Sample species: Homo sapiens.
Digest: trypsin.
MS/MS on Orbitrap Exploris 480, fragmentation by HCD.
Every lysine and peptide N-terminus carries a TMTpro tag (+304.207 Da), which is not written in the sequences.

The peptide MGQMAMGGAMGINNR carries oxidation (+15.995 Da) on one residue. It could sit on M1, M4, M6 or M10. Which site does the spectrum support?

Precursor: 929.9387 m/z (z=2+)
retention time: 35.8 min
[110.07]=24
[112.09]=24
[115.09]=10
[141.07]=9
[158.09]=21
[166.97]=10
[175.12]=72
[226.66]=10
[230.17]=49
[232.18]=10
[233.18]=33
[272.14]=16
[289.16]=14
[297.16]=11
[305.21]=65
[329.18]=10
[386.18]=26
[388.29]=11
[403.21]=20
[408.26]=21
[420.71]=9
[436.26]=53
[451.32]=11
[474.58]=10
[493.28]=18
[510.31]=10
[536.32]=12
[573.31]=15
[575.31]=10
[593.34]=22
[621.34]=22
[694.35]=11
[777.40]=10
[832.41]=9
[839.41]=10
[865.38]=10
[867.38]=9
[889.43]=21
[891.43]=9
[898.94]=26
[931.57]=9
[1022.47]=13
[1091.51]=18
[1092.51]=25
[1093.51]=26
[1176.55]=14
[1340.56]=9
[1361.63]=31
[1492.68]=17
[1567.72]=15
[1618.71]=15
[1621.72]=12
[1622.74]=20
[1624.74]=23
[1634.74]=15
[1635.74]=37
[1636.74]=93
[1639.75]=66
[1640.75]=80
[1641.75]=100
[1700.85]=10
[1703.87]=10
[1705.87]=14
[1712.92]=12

Compatible with b5 at 839.41 and y11 at 1091.51: M4. Not compatible: M6. b1 at 436.26, b2 at 493.28 and b3 at 621.34 will fit M4 but will not fit M1. The site that agrees with b5 at 839.41, y9 at 889.43 and y11 at 1091.51 is M4 and not M10. The position is M4, as in MGQM(ox)AMGGAMGINNR.

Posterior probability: 99%
Fragment matches:
y1: 175.12
whole tag: 305.21
b1: 436.26
y3-NH3: 386.18
y11 M+2: 1093.51
y11 M+1: 1092.51
imm(R-NH3): 112.09
b3: 621.34
a3: 593.34
y1-NH3: 158.09
a1: 408.26
y9: 889.43
y3: 403.21
b2: 493.28
y11: 1091.51
y2-NH3: 272.14
y5: 573.31
y2: 289.16
b5: 839.41
y8: 832.41